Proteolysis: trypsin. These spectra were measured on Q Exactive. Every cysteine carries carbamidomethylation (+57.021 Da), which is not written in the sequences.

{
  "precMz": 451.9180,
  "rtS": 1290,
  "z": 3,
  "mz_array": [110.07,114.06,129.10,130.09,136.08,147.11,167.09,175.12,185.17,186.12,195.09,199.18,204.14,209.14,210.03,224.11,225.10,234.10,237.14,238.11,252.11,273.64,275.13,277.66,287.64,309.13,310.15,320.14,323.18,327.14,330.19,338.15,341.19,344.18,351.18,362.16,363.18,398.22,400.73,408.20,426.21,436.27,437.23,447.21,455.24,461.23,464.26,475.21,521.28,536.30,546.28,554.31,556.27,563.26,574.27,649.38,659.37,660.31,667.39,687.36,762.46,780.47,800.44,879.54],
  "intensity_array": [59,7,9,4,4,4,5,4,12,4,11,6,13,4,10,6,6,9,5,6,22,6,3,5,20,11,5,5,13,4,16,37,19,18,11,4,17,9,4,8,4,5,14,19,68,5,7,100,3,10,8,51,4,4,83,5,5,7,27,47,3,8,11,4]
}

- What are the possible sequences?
  (+42.01)-ASHHVLLVGGHGK
Probability correct: 99%

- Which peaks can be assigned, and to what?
  imm(H)	110.07
b1	114.06
y1-H2O	129.10
y1-NH3	130.09
y1	147.11
int. GH-CO	167.09
y2-H2O	186.12
int. GH	195.09
y2	204.14
int. HV-CO	209.14
int. SH	225.10
int. HV	237.14
b4²⁺	238.11
int. GGH	252.11
int. HH	275.13
y6²⁺	277.66
b5²⁺	287.64
int. GGHG	309.13
a3	310.15
b3-H2O	320.14
y3-H2O	323.18
b3	338.15
y3	341.19
b6²⁺	344.18
int. VGGH	351.18
int. SHH	362.16
y4	398.22
b7²⁺	400.73
a4	447.21
y5	455.24
int. SHHV	461.23
b4	475.21
a5	546.28
y6	554.31
b5-H2O	556.27
b5	574.27
a6	659.37
y7	667.39
b6	687.36
y8	780.47
b7	800.44
y9	879.54

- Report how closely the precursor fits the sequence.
  The theoretical m/z is 451.9177, which gives an error of +0.6 ppm.

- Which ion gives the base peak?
  Ion: b4. m/z: 475.21. Corresponds to the first 4 residues (ASHH), charge 1+.

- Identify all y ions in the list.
  y1, y2, y3, y4, y5, y6, y7, y8 and y9.

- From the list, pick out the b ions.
  b1, b3, b4, b5, b6 and b7.